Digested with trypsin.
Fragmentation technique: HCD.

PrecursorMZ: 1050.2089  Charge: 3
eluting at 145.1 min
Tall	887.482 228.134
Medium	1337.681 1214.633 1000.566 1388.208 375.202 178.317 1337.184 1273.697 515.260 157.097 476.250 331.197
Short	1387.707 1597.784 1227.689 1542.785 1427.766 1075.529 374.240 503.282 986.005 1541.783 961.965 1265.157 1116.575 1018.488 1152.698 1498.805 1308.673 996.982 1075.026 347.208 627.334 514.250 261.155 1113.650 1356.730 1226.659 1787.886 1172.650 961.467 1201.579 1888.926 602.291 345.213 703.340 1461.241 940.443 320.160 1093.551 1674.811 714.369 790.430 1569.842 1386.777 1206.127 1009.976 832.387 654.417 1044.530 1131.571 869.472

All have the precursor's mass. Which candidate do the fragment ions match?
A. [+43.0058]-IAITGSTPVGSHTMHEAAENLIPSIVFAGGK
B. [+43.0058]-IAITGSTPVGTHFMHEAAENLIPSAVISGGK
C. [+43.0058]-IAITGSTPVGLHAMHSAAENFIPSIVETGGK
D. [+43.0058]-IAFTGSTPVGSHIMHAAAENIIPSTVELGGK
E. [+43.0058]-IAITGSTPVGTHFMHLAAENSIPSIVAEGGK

D, peptide [+43.0058]-IAFTGSTPVGSHIMHAAAENIIPSTVELGGK. b and y ions matched: 4 for A, 5 for B, 9 for C, 27 for D and 5 for E.

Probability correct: 0.85
Fragment annotation: y9 887.48; b2 228.13; y27++ iso1 1337.68; y24++ 1214.63; y10 1000.57; y28++ iso1 1388.21; b3 375.20; y27++ 1337.18; b5-H2O 515.26; b1 157.10; b4 476.25; y28++ 1387.71; y12 1227.69; y14 1427.77; b21++ iso1 1075.53; y4 374.24; y5 503.28; b19++ iso1 961.97; y25++ 1265.16; y22++ 1116.58; b20++ 1018.49; y15 1498.81; y26++ 1308.67; b21++ 1075.03; a3 347.21; int PSTVEL 627.33; int PSTVE 514.25; y3 261.16; y11 1113.65; y13 1356.73; b19++ 961.47; b6-H2O 602.29; b7-H2O 703.34; y29++ 1461.24; int AFT 320.16; y8 790.43; y16 1569.84; y24-NH3++ 1206.13; b20-NH3++ 1009.98; b22++ 1131.57; y9-H2O 869.47